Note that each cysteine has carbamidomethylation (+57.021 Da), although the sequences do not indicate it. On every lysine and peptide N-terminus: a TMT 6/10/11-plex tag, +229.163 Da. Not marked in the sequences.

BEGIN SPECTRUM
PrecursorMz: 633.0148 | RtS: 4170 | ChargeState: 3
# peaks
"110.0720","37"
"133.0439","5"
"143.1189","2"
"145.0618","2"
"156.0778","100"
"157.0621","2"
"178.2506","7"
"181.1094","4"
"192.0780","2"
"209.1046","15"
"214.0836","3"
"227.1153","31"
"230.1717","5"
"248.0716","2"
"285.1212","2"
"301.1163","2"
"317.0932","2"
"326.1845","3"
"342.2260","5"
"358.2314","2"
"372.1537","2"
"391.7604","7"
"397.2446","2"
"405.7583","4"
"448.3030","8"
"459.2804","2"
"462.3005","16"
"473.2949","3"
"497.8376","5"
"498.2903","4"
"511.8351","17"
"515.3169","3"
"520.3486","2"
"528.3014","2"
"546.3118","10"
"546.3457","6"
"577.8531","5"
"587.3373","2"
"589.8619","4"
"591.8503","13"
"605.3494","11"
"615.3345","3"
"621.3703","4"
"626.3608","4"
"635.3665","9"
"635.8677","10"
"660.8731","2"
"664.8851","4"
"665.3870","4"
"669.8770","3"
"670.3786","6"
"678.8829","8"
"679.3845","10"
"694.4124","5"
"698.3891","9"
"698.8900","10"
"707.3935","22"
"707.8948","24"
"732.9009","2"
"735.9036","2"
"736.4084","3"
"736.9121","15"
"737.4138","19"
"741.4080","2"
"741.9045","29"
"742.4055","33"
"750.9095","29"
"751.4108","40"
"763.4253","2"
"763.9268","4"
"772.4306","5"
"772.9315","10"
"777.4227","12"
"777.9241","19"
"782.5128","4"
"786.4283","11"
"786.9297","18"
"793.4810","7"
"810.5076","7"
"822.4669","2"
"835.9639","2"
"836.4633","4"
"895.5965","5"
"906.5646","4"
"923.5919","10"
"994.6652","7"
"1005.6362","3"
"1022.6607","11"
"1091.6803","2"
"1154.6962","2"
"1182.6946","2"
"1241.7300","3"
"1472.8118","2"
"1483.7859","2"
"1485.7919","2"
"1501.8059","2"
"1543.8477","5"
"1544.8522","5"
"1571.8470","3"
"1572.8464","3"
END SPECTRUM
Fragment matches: y_1 +H at 156.08, y_2 +A at 227.12, y_3 +V at 326.18, b_2 +ER at 515.32, b_5 +PVV at 810.51, b_5(2+) at 405.76, b_6 +L at 923.59, b_6(2+) at 462.30, b_7 +V at 1022.66, b_7(2+) at 511.84, b_8 +C at 1182.69, b_8(2+) at 591.85, b_9(2+) +S at 635.37, b_10(2+) +S at 678.88, b_11(2+) +G at 707.39, b_12(2+) +S at 750.91, b_13 +A at 1571.85, b_13(2+) at 786.43, b_14(2+) +V at 835.96, y_2-H2O at 209.10, b_2-NH3 at 498.29, b_4-NH3 at 694.41, b_5-NH3 at 793.48, b_5-NH3(2+) at 397.24, b_6-NH3 at 906.56, b_7-NH3 at 1005.64, b_9-H2O(2+) at 626.36, b_10-H2O(2+) at 669.88, b_11-H2O(2+) at 698.39, b_12-NH3 at 1483.79, b_12-H2O(2+) at 741.90, b_13-H2O(2+) at 777.42, a_5 at 782.51, a_6 at 895.60, a_7 at 994.67, a_8 at 1154.70, a_13 at 1543.85, SG internal at 145.06, CS internal at 248.07, imm H at 110.07, imm C(cam) at 133.04, whole tag at 230.17, b_9(2+) M+1 at 635.87, b_10(2+) M+1 at 679.38, b_11-H2O(2+) M+1 at 698.89, b_11(2+) M+1 at 707.89, b_12-H2O(2+) M+1 at 742.41, b_12(2+) M+1 at 751.41, b_13-H2O(2+) M+1 at 777.92, b_13(2+) M+1 at 786.93, a_13 M+1 at 1544.85, b_13 M+1 at 1572.85
Potential peptides:
1. ERPVVLVCSSGSAVAH [very likely, 95%]
Mods: only the fixed ones
Molecular formula: C78[13C]4H138N23[15N]O25S
Theoretical neutral mass: 1896.0090 Da
Precursor mass error: +7.1 ppm
Matched intensity: 76%
Backbone bonds with an ion: 12 of 15
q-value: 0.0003
Source protein: 2-succinyl-5-enolpyruvyl-6-hydroxy-3-cyclohexene-1-carboxylate synthase (menD, B8FTY8)
Residues: 63-78
Organism: Desulfitobacterium hafniense
Termini: one end was not made by the enzyme
Residues whose order the peaks leave open: E1-R2, P3-V5

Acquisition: This one is from Desulfitobacterium hafniense DCB-2. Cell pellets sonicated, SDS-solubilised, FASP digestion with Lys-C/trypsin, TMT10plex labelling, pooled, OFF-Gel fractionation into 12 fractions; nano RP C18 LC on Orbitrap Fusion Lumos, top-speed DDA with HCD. Conditions of this sample: strain: DCB-2; material: cells; extract: OFF-Gel peptide fraction; fraction: 10. Protease: trypsin. Measured on Orbitrap Fusion Lumos (HCD).